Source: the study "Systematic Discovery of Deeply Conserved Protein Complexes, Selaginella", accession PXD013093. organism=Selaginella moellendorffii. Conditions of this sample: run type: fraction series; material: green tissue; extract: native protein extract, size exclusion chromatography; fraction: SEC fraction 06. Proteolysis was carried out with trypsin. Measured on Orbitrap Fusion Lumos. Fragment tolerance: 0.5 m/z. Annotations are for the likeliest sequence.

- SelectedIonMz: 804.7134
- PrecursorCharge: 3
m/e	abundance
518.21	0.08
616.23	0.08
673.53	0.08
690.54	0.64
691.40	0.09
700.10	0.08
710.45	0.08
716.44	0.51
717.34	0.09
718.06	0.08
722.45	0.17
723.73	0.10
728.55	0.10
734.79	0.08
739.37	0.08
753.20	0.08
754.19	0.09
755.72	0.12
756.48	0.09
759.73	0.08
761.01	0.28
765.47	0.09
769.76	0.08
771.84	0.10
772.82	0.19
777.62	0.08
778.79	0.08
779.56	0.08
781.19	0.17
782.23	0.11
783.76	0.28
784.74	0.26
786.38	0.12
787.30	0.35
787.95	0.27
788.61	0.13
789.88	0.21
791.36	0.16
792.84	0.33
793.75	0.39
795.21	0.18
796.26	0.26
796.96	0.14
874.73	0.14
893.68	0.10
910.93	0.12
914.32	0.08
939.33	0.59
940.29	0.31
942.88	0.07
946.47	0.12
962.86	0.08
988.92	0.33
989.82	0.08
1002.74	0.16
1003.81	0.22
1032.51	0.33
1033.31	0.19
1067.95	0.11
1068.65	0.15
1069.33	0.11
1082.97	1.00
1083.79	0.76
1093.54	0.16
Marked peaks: 518.21 is b5-H2O, 673.53 is y13 2+ or b12 2+, 765.47 is y7, 781.19 is b15 2+, 874.73 is y17 2+, 939.33 is y18 2+, 988.92 is y19 2+, 1082.97 is y21 2+
Hits: {"TFTSVEDLSSDYSAGSVHPGDLK": 0.90}
PTMs: none | Elemental formula: C104H158N26O40 | Mass error: +2.3 ppm | Intensity explained: 20% | Bond coverage: 6 of 22 | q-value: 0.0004 | Measured neutral mass: 2411.118 Da | Order not shown by the fragments: T1-F2, T3-S4, D7-G15, V17-K23